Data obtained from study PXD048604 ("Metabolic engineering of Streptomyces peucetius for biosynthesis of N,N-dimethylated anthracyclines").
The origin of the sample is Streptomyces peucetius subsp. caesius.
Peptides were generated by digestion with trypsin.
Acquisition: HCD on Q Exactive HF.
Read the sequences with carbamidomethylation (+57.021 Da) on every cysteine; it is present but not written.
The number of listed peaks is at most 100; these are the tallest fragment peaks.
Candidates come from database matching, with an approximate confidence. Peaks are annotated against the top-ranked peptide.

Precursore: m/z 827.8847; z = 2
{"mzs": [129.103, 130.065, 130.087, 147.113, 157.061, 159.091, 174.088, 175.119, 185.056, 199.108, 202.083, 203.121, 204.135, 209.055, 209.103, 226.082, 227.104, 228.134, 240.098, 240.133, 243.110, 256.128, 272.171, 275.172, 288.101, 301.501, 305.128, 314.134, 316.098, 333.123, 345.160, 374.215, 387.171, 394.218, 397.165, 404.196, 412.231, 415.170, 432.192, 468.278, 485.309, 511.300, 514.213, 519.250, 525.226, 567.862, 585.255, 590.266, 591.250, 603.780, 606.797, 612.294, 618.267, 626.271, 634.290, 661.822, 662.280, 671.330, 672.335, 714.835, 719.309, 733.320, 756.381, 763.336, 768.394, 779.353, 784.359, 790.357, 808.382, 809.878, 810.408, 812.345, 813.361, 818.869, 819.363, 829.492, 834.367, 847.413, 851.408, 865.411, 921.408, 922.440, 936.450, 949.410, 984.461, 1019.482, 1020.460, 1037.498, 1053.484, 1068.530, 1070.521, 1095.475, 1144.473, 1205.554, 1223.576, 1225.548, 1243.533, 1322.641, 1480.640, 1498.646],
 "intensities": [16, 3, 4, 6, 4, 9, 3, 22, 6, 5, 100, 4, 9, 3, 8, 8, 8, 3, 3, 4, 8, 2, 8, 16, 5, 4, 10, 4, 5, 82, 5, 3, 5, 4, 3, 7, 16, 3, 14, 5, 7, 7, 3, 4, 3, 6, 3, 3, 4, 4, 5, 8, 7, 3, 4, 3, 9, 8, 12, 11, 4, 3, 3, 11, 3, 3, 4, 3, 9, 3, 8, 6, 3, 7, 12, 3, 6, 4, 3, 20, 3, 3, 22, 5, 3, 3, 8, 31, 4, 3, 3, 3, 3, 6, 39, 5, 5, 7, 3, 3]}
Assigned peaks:
129.10 → y1-H2O
130.09 → y1-NH3
147.11 → y1
159.09 → imm. W
174.09 → a2
185.06 → b2-NH3
202.08 → b2
204.14 → y2
209.10 → int(HA)
275.17 → y3
305.13 → a3
316.10 → b3-NH3
333.12 → b3
345.16 → int(NMV)
394.22 → y4-H2O
397.17 → int(HCV)
404.20 → a4
412.23 → y4
415.17 → b4-NH3
432.19 → b4
511.30 → y5
519.25 → y10++
603.78 → y11-NH3++
612.29 → y11++
618.27 → b5
661.82 → y12++
671.33 → y6
784.36 → y14++
790.36 → b7
808.38 → y7
818.87 → p-H2O++
819.36 → p-NH3++
865.41 → y8
936.45 → y9
1019.48 → y10-H2O
1020.46 → y10-NH3
1037.50 → y10
1144.47 → b10
1205.55 → y11-H2O
1223.58 → y11
1243.53 → b11
1322.64 → y12
Proposed peptides:
#1 SNMVWTAGHCVHAGK | high, 99%
Modified residues: only the fixed ones; Chemical formula: C70H107N23O20S2; Cleavages seen: 14 of 14; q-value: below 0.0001; From protein: Secreted protein (OGH68_27665, A0ABY6ICZ8); Location: 174-188; Organism: Streptomyces peucetius; Observed mass: 1653.755 Da; Residues the ladder does not order: none